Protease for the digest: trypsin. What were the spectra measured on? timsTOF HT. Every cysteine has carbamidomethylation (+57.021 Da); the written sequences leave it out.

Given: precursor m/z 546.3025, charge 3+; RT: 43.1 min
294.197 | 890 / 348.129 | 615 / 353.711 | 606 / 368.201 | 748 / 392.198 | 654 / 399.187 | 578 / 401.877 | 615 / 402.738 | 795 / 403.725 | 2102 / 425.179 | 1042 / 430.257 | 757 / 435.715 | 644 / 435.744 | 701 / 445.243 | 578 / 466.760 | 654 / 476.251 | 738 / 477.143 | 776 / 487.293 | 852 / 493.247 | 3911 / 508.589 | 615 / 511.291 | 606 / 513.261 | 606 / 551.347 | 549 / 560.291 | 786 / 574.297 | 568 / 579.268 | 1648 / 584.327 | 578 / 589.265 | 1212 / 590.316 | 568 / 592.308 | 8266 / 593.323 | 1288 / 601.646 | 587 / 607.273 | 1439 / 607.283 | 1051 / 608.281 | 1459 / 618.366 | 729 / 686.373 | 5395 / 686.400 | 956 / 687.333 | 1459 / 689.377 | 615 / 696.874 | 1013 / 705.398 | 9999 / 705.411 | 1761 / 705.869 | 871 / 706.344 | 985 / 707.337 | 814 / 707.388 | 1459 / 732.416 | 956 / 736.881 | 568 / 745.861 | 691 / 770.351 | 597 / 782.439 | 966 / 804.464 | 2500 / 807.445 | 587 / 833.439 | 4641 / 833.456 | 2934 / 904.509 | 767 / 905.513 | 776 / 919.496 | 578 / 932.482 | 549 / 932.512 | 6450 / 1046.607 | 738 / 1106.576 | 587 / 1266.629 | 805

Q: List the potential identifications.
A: LIKDTDFVIVTMNK (confidence 0.99)

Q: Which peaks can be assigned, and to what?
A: y3 (392.198) | y7 2+ (402.738) | b8 2+ (466.760) | y4 (493.247) | y5-H2O (574.297) | y5 (592.308) | b6 (686.373) | y6 (705.398) | y12 2+ (705.869) | y7 (804.464) | b7 (833.439) | b8 (932.512)

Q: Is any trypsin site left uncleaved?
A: 1, after K3.

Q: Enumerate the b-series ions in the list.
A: b6, b7 and b8.